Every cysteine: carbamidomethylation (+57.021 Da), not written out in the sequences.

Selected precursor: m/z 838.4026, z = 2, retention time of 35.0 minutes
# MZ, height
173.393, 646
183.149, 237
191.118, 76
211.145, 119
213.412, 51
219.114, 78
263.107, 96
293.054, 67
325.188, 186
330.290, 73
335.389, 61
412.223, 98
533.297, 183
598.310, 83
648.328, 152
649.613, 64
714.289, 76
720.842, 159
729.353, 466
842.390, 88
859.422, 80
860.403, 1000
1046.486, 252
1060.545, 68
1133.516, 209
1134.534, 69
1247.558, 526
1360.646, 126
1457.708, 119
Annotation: 533.297 is y5, 648.328 is y6 +N[Deamidated], 860.403 is y8 +PD, 1046.486 is y9 +W, 1133.516 is y10 +S, 1247.558 is y11 +N, 1360.646 is y12 +I, 1457.708 is y13 +P, 729.353 is y13^2+, 219.114 is b2 +FA, 842.390 is y8-18, 720.842 is y13-17^2+, 191.118 is a2, 183.149 is internal-PI-28, 211.145 is internal-PI, 325.188 is internal-PIN, 412.223 is internal-PINS
Sequences that fit:
* FAPINSWPDN[Deamidated]ASLDK | 0.99
Modified residues: deamidation on N10 | Formula: C76H110N18O25 | Monoisotopic mass: 1674.7890 Da | Error: +1.0 ppm | Explained intensity: 74% | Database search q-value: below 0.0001 | Measured neutral mass: 1674.791 Da | Order not shown by the fragments: F1-A2, P8-D9, A11-K15

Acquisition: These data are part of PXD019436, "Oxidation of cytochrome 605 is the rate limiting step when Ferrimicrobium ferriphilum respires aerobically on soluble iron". The biological material was derived from Ferrimicrobium acidiphilum DSM 19497. Conditions of this sample: run type: fraction series; strain: DSM 19497; material: cells; fraction: basic reverse phase fraction 09. Enzyme used for proteolysis: trypsin. Fragmentation: HCD; instrument: Orbitrap Fusion.